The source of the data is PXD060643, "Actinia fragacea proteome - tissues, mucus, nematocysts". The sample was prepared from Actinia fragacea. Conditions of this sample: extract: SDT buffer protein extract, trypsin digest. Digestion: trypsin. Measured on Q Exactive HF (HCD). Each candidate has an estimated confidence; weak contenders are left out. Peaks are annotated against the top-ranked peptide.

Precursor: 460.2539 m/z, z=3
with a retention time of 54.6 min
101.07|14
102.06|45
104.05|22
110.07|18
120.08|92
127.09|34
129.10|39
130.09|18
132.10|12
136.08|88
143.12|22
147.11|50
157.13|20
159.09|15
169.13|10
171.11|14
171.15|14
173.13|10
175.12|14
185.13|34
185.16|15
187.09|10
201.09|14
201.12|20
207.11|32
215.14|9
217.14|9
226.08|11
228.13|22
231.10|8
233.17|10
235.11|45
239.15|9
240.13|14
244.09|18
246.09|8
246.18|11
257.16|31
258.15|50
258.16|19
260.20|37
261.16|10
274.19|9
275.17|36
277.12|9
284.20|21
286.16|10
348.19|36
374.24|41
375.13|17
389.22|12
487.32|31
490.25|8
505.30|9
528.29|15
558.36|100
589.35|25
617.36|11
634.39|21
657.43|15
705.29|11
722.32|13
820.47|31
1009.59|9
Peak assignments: 101.07 is Imm-Q, 102.06 is Imm-E, 104.05 is Imm-M, 129.10 is y1-H2O, 130.09 is y1-NH3, 136.08 is Imm-Y, 147.11 is y1, 207.11 is a2, 235.11 is b2, 257.16 is y2-H2O, 258.15 is y2-NH3, 275.17 is y2, 284.20 is internal VAL, 348.19 is b3, 374.24 is y3, 375.13 is internal MNE, 487.32 is y4, 558.36 is y5, 657.43 is y6, 705.29 is b6-NH3, 722.32 is b6
Interpretation: YALMNEVALVQK, probability 0.99
Elemental formula: C62H103N15O18S | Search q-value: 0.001 | Source protein: Rootletin-like isoform X1 (LOC116290534, A0A6P8HCS5) | Location: 1082-1093 | Neutral mass: 1377.740 Da | Residues whose order the peaks leave open: Y1-A2, M4-E6